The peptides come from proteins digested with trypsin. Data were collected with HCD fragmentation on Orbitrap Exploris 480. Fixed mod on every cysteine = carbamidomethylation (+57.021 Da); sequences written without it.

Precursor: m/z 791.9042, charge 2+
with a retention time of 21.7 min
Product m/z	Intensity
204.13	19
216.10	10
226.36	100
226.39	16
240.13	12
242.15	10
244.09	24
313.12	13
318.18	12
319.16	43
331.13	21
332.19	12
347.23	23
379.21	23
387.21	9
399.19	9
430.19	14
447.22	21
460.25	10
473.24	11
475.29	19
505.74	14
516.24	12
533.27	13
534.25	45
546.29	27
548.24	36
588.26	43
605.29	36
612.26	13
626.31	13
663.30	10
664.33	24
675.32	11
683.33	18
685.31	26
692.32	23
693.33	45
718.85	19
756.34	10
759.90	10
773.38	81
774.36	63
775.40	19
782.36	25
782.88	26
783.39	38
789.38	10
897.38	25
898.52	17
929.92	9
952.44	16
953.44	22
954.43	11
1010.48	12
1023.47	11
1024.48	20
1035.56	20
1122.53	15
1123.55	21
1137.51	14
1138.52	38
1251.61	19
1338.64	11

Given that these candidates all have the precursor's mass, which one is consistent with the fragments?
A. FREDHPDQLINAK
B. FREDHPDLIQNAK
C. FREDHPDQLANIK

B
b and y ions matched in the spectrum: 11 for A, 14 for B and 8 for C.

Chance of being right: 99%
Assignments: p-NH3^2 783.39, b4 548.24, b5 685.31, b6 782.36, b7 897.38, b9 1123.55, y9 1035.56, b12^2 718.85, b10 1251.61, b11^2 683.33, b8^2 505.74, b10^2 626.31, y3 332.19, b8 1010.48, y4 460.25